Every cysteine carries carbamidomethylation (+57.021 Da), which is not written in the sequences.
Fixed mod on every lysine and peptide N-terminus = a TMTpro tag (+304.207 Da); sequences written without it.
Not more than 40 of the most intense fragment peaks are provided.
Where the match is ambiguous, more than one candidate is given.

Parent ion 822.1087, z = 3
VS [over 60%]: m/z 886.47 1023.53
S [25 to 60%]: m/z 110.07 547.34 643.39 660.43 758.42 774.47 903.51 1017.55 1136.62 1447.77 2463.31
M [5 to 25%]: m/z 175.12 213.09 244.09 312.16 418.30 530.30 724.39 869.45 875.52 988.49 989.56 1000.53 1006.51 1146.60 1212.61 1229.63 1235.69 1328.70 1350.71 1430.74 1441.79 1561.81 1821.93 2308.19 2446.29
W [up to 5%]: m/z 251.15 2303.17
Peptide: LELNENPDVLHQDIQQVR
Certainty: almost certain, 99%
Mods: only the fixed ones | Calculated mass: 2463.3042 Da | Precursor mass error: +0.0 ppm | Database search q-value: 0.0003 | Order taken from the database: Q15-V17
Assignments: 1023.53 y8; 886.47 y7; 1017.55 b6; 1136.62 y9; 903.51 b5; 774.47 b4; 110.07 imm H; 1447.77 y12; 758.42 y6; 643.39 y5; 547.34 b2; 660.43 b3; 1235.69 y10; 1212.61 b8-17; 213.09 internal PD; 1229.63 b8; 724.39 y12(2+); 418.30 b1; 175.12 y1; 1350.71 y11; 312.16 internal PDV; 1561.81 y13; 1000.53 b6-17; 1328.70 b9; 530.30 y4; 1821.93 b13; 1441.79 b10; 869.45 y7-17; 244.09 internal NE; 1006.51 y8-17; 1430.74 y12-17; 989.56 a6; 875.52 a5; 251.15 internal LH

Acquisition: The sample under study is from Rattus norvegicus. Recorded for this sample: material: hippocampus; time: young adult (8 weeks old at start); tmt mix: ethanol gavage and water gavage rats; fraction: 15. enzyme=trypsin. The instrument was Q Exactive HF.